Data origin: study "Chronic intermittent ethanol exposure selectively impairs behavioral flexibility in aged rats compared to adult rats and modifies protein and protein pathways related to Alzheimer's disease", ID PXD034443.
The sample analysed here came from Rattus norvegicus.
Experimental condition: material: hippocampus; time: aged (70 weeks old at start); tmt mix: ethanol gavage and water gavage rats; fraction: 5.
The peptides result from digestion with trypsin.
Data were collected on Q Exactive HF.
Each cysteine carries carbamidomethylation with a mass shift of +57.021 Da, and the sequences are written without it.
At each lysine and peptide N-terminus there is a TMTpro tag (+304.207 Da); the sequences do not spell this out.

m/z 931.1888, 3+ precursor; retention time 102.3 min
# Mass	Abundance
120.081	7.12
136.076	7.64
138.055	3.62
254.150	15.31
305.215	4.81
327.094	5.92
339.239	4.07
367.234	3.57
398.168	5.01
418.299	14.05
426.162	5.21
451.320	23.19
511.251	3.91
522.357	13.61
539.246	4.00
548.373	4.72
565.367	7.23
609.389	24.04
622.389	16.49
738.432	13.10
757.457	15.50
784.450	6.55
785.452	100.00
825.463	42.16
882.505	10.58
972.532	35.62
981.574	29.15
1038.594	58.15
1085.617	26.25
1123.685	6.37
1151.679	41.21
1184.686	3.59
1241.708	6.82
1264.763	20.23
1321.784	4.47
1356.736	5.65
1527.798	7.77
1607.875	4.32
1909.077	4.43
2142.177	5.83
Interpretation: IFGYPVGIIGNN(deam)GVLFSESAK (prob. 0.98)
Chemical formula: C118[13C]14H205N25[15N]4O36
Calculated monoisotopic mass: 2790.5453 Da
Matched intensity: 91%
Cleavages seen: 20 of 20
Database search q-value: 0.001
Measured neutral mass: 2790.545 Da
Stretches of unproven order: none
Peak assignments: 451.32 -> y1 | 522.36 -> y2 | 609.39 -> y3 | 738.43 -> y4 | 825.46 -> y5 | 972.53 -> y6 | 1085.62 -> y7 | 1184.69 -> y8 | 1241.71 -> y9 | 1356.74 -> y10 | 1527.80 -> y12 | 418.30 -> b1 | 565.37 -> b2 | 622.39 -> b3 | 785.45 -> b4 | 882.51 -> b5 | 981.57 -> b6 | 1038.59 -> b7 | 1151.68 -> b8 | 1264.76 -> b9 | 1321.78 -> b10 | 1607.88 -> b13 | 757.46 -> a4 | 1123.69 -> a8 | 254.15 -> int(PVG) | 367.23 -> int(PVGI) | 120.08 -> imm(F) | 136.08 -> imm(Y) | 305.22 -> intact tag